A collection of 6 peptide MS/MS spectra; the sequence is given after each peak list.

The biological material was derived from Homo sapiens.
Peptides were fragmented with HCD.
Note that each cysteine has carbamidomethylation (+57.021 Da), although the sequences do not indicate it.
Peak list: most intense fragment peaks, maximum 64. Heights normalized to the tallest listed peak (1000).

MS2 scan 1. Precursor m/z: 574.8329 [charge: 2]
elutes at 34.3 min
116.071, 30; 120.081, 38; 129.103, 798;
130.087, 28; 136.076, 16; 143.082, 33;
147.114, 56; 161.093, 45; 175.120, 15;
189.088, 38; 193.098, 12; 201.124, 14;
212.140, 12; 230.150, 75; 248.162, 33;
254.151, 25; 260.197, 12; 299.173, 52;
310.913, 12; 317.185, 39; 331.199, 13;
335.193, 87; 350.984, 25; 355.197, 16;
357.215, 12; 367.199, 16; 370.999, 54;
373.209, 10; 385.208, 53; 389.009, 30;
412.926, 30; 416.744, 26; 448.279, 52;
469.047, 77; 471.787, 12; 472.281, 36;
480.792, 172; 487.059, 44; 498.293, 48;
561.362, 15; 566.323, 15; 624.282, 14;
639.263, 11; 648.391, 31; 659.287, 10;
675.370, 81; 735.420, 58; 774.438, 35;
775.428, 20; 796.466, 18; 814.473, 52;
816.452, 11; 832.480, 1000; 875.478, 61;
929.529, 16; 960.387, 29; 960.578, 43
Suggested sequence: STKPSSIISTK (0.99)
Calculated mass: 1147.6449 Da; Intensity explained: 78%
Fragment assignments: y8 (832.480) | y1-H2O (129.103) | y9(2+) (480.792) | y3 (335.193) | y2-H2O (230.150) | y7 (735.420) | y1 (147.114) | internal-PSSI (385.208) | b3-H2O (299.173) | b8 (814.473) | y4 (448.279) | internal-PSSII (498.293) | a2 (161.093) | y9 (960.578) | b3 (317.185) | b2 (189.088) | y9-NH3(2+) (472.281) | y2 (248.162) | y6 (648.391) | y1-NH3 (130.087) | y8(2+) (416.744) | b8-H2O (796.466) | precursor-NH3(2+) (566.323) | y5 (561.362) | internal-SI (201.124) | y9-H2O(2+) (471.787)

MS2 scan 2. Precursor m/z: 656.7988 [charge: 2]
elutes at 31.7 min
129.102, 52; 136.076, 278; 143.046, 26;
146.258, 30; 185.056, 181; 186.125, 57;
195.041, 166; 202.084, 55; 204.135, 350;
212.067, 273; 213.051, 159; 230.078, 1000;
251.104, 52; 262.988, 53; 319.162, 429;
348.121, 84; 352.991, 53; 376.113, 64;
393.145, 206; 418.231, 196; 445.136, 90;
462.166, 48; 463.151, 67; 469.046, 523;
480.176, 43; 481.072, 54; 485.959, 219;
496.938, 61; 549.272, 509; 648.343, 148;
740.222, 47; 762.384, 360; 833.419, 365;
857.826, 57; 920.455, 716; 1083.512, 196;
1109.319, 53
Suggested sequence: DNYSANVMVDGK (0.99)
Calculated mass: 1311.5765 Da; Intensity explained: 77%
Fragment assignments: b2 (230.078) | y9 (920.455) | y5 (549.272) | y3 (319.162) | y8 (833.419) | y7 (762.384) | y2 (204.135) | imm Y (136.076) | b2-H2O (212.067) | b3 (393.145) | y4 (418.231) | y10 (1083.512) | b2-NH3 (213.051) | y6 (648.343) | b4-NH3 (463.151) | b3-NH3 (376.113) | y2-H2O (186.125) | a2 (202.084) | y1-H2O (129.102) | internal-YS (251.104) | b4-H2O (462.166) | b4 (480.176)

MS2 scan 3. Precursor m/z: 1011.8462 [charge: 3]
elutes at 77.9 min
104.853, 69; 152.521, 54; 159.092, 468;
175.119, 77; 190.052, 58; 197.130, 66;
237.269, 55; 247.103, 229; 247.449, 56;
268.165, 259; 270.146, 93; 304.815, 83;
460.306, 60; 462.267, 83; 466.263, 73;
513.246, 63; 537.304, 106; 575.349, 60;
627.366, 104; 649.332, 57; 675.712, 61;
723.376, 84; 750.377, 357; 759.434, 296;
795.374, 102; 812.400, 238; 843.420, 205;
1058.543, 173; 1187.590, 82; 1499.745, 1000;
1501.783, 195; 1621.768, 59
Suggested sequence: WLNANNVPATPVAWPSQEGQNPSLSSIR (0.90)
Calculated mass: 3032.5104 Da; Intensity explained: 76%
Fragment assignments: y14 (1499.745) | imm W (159.092) | y14(2+) (750.377) | y7 (759.434) | internal-VPA (268.165) | b7 (812.400) | y15(2+) (843.420) | y10 (1058.543) | internal-PATPVA (537.304) | b7-NH3 (795.374) | internal-PAT (270.146) | y4 (462.267) | y11 (1187.590) | y1 (175.119) | internal-PATPV (466.263) | internal-VP (197.130) | y5 (575.349) | y12-H2O(2+) (649.332)

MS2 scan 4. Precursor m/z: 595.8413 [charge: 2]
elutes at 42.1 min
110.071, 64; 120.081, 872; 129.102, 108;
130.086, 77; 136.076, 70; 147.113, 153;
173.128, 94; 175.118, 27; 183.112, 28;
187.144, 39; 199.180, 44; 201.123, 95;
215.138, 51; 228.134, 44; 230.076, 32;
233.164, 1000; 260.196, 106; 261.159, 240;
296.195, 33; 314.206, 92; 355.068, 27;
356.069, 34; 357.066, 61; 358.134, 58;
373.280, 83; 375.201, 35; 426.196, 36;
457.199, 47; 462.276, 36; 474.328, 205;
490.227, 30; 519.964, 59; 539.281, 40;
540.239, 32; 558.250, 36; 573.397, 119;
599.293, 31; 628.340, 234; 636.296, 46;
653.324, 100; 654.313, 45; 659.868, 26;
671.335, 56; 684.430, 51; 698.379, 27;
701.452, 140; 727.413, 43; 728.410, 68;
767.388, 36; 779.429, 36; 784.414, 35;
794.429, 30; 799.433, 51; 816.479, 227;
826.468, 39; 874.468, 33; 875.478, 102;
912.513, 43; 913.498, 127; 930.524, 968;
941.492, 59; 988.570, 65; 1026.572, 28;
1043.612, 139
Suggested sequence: FLNDQVTLLK (0.99)
Calculated mass: 1189.6707 Da; Intensity explained: 75%
Fragment assignments: a2 (233.164) | y8 (930.524) | imm F (120.081) | b2 (261.159) | y7 (816.479) | y4 (474.328) | y1 (147.113) | y6 (701.452) | y9 (1043.612) | y8-NH3 (913.498) | y5 (573.397) | y1-H2O (129.102) | y2 (260.196) | internal-VT (201.123) | internal-VT-CO (173.128) | internal-VTL (314.206) | y3 (373.280) | y1-NH3 (130.086) | internal-NDQ (358.134) | y6-NH3 (684.430) | internal-TL (215.138) | internal-LN (228.134) | y8-H2O (912.513) | internal-TL-CO (187.144) | b3 (375.201) | internal-VTL-H2O (296.195) | internal-ND (230.076) | b4 (490.227) | internal-VT-H2O (183.112)

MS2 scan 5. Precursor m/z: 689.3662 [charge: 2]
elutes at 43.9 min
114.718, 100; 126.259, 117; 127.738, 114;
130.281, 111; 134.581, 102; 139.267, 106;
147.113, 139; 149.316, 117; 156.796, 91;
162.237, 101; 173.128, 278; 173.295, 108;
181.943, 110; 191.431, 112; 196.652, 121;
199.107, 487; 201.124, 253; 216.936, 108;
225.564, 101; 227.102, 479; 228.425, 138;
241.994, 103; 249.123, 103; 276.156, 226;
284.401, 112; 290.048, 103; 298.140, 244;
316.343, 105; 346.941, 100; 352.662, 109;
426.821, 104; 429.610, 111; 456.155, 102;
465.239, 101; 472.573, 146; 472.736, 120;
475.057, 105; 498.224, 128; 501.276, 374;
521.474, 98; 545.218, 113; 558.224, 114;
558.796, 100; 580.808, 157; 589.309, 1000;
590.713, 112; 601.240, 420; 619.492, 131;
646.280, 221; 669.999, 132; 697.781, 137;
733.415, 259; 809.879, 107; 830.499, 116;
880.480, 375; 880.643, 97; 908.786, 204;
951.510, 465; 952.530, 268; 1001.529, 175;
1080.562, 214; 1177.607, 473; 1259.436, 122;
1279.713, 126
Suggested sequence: VTPEAFSGTVIEK (0.99)
Calculated mass: 1376.7187 Da; Intensity explained: 34%
Fragment assignments: y11(2+) (589.309) | y11 (1177.607) | y9 (951.510) | y8 (880.480) | a2 (173.128) | y7 (733.415) | b2 (201.124) | internal-PEA (298.140) | y2 (276.156) | y10 (1080.562) | y1 (147.113)

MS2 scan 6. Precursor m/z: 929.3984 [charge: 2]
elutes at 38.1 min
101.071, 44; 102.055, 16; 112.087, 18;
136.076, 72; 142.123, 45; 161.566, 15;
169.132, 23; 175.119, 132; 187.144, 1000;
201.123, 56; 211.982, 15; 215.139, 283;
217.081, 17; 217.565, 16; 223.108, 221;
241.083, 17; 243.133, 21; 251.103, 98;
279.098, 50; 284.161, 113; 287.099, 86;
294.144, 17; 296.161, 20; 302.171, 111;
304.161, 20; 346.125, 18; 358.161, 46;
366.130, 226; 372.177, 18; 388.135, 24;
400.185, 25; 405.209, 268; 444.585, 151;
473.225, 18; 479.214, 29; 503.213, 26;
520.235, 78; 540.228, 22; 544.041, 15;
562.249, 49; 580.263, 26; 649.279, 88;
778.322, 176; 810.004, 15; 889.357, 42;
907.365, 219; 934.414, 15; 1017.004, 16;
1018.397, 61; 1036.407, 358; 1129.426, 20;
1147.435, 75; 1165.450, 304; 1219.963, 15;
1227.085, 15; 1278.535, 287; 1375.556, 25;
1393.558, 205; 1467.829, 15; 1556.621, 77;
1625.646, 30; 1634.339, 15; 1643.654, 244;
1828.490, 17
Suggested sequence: TISYDLEEEEEDTER (0.99)
Calculated mass: 1856.7800 Da; Intensity explained: 89%
Fragment assignments: a2 (187.144) | y8 (1036.407) | y9 (1165.450) | y10 (1278.535) | b2 (215.139) | y3 (405.209) | y13 (1643.654) | internal-SYD (366.130) | internal-SY-CO (223.108) | y7 (907.365) | y11 (1393.558) | y6 (778.322) | y1 (175.119) | b3-H2O (284.161) | b3 (302.171) | internal-SY (251.103) | y5 (649.279) | y4 (520.235) | y12 (1556.621) | y9-H2O (1147.435) | imm Y (136.076) | y8-H2O (1018.397) | internal-IS (201.123) | internal-YD (279.098) | b5-H2O (562.249) | internal-DLE (358.161) | y7-H2O (889.357) | y13-H2O (1625.646) | internal-ISYD (479.214) | y4-NH3 (503.213) | b5 (580.263) | y11-H2O (1375.556) | internal-EEE (388.135) | internal-LE (243.133) | y2 (304.161) | imm R-NH3 (112.087) | internal-EDT (346.125) | internal-LEE (372.177) | internal-DT (217.081) | imm E (102.055)